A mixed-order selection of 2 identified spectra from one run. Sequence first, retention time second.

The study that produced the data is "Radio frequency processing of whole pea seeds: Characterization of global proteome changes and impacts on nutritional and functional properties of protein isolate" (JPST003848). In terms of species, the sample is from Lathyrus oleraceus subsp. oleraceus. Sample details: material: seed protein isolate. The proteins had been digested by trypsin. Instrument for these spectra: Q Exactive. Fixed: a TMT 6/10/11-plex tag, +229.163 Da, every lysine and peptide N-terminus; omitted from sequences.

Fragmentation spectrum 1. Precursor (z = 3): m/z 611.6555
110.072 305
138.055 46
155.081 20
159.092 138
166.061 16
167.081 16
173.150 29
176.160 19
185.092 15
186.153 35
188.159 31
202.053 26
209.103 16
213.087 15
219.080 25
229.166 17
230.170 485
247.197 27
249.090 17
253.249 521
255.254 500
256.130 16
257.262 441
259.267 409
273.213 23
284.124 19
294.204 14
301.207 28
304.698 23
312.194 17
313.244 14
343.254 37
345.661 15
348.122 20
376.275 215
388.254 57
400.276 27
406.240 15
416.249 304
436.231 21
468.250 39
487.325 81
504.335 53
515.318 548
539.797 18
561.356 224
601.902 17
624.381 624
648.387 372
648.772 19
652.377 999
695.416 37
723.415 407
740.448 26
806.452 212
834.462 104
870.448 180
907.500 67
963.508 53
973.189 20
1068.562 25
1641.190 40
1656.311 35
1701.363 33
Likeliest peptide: WVHAM(+15.99)EWSGQK, probability 0.99
Fragment matches: 110.072 [immonium H]; 159.092 [immonium W]; 209.103 [internal-HA]; 219.080 [internal-AM(+15.99)]; 230.170 [intact tag]; 348.122 [internal-AM(+15.99)E]; 376.275 [y1]; 388.254 [a1]; 416.249 [b1]; 487.325 [a2]; 504.335 [y2]; 515.318 [b2]; 561.356 [y3]; 624.381 [a3]; 648.387 [y4]; 652.377 [b3]; 695.416 [a4]; 723.415 [b4]; 806.452 [b5-CH4SO]; 834.462 [y5]; 870.448 [b5]; 963.508 [y6]
RT: 43.1 min

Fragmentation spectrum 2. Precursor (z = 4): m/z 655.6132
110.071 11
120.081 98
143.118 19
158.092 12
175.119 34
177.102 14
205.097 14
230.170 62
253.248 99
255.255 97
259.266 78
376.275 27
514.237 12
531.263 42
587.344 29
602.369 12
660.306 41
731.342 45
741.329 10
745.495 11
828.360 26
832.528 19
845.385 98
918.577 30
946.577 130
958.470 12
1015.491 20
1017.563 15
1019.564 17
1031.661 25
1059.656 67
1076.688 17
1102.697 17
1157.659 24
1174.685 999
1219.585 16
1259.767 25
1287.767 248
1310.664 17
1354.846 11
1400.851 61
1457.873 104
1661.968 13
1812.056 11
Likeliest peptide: KASSNLDLLGFGINAENNQR, probability 0.99
Fragment matches: 120.081 [immonium F]; 158.092 [y1-NH3]; 175.119 [y1]; 177.102 [internal-GF-CO]; 205.097 [internal-GF]; 230.170 [intact tag]; 514.237 [y4-NH3]; 531.263 [y4]; 660.306 [y5]; 731.342 [y6]; 745.495 [b3]; 828.360 [y7-NH3]; 832.528 [b4]; 845.385 [y7]; 918.577 [a5]; 946.577 [b5]; 958.470 [y8]; 1015.491 [y9]; 1031.661 [a6]; 1059.656 [b6]; 1157.659 [b7-NH3]; 1174.685 [b7]; 1219.585 [y11]; 1259.767 [a8]; 1287.767 [b8]; 1400.851 [b9]; 1457.873 [b10]; 1661.968 [b12]
RT: 60.9 min